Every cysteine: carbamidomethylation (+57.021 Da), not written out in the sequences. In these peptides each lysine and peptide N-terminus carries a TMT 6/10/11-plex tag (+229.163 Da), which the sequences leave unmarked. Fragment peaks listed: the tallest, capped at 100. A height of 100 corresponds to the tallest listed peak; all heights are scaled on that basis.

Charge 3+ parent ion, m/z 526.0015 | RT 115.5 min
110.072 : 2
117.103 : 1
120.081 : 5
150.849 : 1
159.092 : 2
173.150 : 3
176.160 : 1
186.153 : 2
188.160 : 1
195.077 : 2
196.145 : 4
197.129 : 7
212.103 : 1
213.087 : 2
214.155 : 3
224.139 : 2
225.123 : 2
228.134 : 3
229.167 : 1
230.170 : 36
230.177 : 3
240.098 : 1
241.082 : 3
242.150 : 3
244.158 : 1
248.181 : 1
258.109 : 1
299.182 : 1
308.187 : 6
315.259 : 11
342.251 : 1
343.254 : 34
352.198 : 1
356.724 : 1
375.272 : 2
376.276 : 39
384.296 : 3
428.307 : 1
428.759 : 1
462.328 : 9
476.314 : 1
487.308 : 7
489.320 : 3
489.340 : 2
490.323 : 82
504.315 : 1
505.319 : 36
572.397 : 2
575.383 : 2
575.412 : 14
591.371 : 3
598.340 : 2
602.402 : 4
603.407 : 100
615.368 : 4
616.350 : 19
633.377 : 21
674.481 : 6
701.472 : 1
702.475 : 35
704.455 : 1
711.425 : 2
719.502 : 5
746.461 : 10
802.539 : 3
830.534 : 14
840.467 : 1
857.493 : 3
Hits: {"LFLVQLQEK": "99%"}
Mods: only the fixed ones | Calculated monoisotopic mass: 1574.9802 Da | Intensity explained: 86% | From protein: Cleavage and polyadenylation specificity factor subunit 5 (NUDT21, O43809) | Location: 174-182 | Taxon: Homo sapiens | Order not fixed by the main ion series: none
Assignments:
m/z 603.41: b3
m/z 490.32: b2
m/z 376.28: y1
m/z 230.17: tag ion
m/z 505.32: y2
m/z 702.48: b4
m/z 343.25: b1
m/z 633.38: y3
m/z 616.35: y3-NH3
m/z 830.53: b5
m/z 575.41: a3
m/z 315.26: a1
m/z 746.46: y4
m/z 462.33: a2
m/z 487.31: y2-H2O
m/z 308.19: y3-H2O²⁺
m/z 674.48: a4
m/z 120.08: F immonium
m/z 615.37: y3-H2O
m/z 802.54: a5
m/z 228.13: int. VQ
m/z 214.16: int. QL-CO
m/z 857.49: y5-NH3
m/z 242.15: int. QL
m/z 244.16: y2-H2O²⁺
m/z 258.11: int. QE
m/z 428.76: y5-H2O²⁺
m/z 240.10: int. QE-H2O

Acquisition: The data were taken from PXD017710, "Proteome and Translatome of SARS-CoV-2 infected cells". The material is from Homo sapiens. The sample was digested using trypsin. Setup: Q Exactive HF, HCD.